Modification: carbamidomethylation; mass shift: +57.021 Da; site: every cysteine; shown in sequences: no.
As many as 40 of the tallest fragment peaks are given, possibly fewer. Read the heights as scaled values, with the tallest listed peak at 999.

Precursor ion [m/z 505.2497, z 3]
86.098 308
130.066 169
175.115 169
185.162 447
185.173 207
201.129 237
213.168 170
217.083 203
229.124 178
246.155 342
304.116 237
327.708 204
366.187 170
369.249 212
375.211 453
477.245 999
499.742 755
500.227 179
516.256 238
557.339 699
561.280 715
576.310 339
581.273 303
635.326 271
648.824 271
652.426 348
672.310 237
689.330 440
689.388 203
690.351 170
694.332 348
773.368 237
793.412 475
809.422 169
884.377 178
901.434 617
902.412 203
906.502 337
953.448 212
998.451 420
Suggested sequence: VISESPPDQWEAR (confidence 0.90)
Mods: none
Theoretical neutral mass: 1512.7209 Da
Precursor mass error: +4.2 ppm
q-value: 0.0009
From protein: Stalled ribosome sensor GCN1 (GCN1, Q92616)
Neutral mass: 1512.727 Da
Fragment annotation: 499.742 y8^2+, 561.280 y4, 901.434 y7, 185.162 a2, 689.330 y5, 998.451 y8, 246.155 y2, 86.098 immonium L/I, 516.256 b5, 672.310 y5-NH3, 953.448 b9, 229.124 y2-NH3, 884.377 y7-NH3, 175.115 y1

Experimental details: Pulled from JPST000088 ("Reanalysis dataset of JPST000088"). Organism: Homo sapiens. Raw data were re-searched with three search engines and a combined score under target-decoy FDR control. Runs are repeated analyses of the same fibroblast line, with no experimental groups. The digesting enzyme was trypsin. The data come from TripleTOF 5600.